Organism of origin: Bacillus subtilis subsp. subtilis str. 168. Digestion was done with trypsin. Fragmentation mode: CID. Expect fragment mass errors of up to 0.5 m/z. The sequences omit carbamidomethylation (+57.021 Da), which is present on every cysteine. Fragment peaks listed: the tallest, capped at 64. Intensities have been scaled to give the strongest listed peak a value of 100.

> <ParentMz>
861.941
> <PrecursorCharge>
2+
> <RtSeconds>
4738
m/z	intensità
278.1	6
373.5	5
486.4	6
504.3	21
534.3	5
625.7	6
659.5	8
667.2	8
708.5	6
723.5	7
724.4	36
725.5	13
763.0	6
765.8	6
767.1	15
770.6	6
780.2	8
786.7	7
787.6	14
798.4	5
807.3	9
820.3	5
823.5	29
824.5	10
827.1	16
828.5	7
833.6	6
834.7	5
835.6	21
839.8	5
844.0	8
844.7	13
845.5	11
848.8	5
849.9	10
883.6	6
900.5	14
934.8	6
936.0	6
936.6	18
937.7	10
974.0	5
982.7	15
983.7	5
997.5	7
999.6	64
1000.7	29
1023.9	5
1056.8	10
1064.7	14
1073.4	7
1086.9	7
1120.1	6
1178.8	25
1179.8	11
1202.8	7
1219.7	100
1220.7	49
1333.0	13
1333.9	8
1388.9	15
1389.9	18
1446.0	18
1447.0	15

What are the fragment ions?
278.1 is y3, 504.3 is y5, 724.4 is y7, 823.5 is y8, 936.6 is y9, 1064.7 is y10, 1178.8 is y11, 1388.9 is y13, 659.5 is b6, 787.6 is b7, 900.5 is b8, 999.6 is b9, 1056.8 is b10, 1219.7 is b11, 1446.0 is b13, 486.4 is y5-H2O, 770.6 is b7-NH3, 883.6 is b8-NH3, 1202.8 is b11-NH3, 725.5 is y7 M+1, 824.5 is y8 M+1, 937.7 is y9 M+1, 1000.7 is b9 M+1, 1179.8 is y11 M+1, 1220.7 is b11 M+1, 1447.0 is b13 M+1

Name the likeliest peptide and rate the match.
GYNPINQIVGYLLSGD, 0.99

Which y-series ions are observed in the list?
y3, y5, y7, y8, y9, y10, y11 and y13.